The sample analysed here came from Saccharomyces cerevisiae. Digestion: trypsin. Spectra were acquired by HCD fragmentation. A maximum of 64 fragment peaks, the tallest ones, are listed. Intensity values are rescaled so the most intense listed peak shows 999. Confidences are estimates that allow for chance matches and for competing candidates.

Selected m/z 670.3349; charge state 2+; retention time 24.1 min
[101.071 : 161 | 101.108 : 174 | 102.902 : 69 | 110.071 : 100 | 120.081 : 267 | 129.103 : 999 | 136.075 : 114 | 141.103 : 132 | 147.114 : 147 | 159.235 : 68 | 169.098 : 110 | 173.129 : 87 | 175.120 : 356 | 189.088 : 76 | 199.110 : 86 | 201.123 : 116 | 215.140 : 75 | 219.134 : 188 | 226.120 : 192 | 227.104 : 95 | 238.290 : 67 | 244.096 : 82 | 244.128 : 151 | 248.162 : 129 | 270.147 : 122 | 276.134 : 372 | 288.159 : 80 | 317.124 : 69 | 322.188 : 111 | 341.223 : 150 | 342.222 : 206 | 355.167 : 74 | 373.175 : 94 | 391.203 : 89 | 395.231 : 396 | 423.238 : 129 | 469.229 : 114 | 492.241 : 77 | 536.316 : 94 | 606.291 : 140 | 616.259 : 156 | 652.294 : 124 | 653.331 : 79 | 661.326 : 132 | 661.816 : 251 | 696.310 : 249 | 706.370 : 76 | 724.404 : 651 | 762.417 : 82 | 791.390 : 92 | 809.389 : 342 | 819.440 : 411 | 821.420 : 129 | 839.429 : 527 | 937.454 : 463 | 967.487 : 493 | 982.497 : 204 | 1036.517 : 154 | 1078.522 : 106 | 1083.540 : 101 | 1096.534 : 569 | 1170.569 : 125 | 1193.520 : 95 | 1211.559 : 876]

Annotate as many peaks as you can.
Imm-Q at 101.071 | a1 at 101.108 | Imm-F at 120.081 | y1 at 175.120 | int ST at 189.088 | int TL at 215.140 | b2-H2O at 226.120 | b2-NH3 at 227.104 | int QD at 244.096 | b2 at 244.128 | y2 at 322.188 | b3-H2O at 355.167 | b3 at 373.175 | y3 at 423.238 | y4 at 536.316 | y10²⁺ at 606.291 | b5 at 616.259 | parent-H2O²⁺ at 661.326 | parent-NH3²⁺ at 661.816 | y6 at 724.404 | y7-H2O at 821.420 | y7 at 839.429 | y8 at 967.487 | y9-H2O at 1078.522 | y9 at 1096.534 | y10 at 1211.559

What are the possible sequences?
KDEQDSTLTFR
Posterior probability: 99%

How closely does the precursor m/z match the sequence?
Error +10.2 ppm vs. calculated m/z 670.3281.

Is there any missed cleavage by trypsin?
1 in total, after K1.

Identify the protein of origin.
Succinate dehydrogenase [ubiquinone] iron-sulfur subunit, mitochondrial (SDH2, P21801), residues 74 to 84.